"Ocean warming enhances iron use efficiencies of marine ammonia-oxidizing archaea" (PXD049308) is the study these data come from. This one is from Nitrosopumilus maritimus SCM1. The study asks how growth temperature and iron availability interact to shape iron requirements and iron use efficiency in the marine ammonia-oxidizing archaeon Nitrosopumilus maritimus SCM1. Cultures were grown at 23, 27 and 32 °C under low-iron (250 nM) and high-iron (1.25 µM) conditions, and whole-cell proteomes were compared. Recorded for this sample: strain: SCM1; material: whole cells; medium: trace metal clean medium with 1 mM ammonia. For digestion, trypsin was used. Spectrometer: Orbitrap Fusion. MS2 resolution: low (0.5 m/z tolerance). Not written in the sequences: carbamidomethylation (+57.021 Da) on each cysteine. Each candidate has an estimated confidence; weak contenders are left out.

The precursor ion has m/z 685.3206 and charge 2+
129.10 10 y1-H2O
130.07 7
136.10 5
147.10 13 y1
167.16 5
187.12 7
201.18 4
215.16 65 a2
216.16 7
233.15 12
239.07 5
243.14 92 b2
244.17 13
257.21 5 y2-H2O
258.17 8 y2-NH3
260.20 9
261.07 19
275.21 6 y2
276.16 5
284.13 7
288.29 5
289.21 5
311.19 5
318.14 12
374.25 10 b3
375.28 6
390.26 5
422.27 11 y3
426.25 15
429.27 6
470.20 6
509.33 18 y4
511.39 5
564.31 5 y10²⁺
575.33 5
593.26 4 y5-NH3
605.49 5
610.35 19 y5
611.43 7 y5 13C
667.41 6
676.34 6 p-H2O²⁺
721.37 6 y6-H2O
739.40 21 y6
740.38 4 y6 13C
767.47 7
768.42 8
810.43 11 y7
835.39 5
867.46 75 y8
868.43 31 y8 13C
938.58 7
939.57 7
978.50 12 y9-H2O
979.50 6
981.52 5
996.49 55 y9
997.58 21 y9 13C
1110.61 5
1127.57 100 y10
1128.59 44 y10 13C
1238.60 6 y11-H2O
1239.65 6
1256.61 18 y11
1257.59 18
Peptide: IEMEGAETSFQK
Certainty: near certain
Other candidates: none
PTMs: none
Molecular formula: C58H92N14O22S
Theoretical neutral mass: 1368.6231 Da
Source protein: NACHT domain-containing protein (Nmar_1472, A9A4R4)
Organism: Nitrosopumilus maritimus
Neutral mass: 1368.627 Da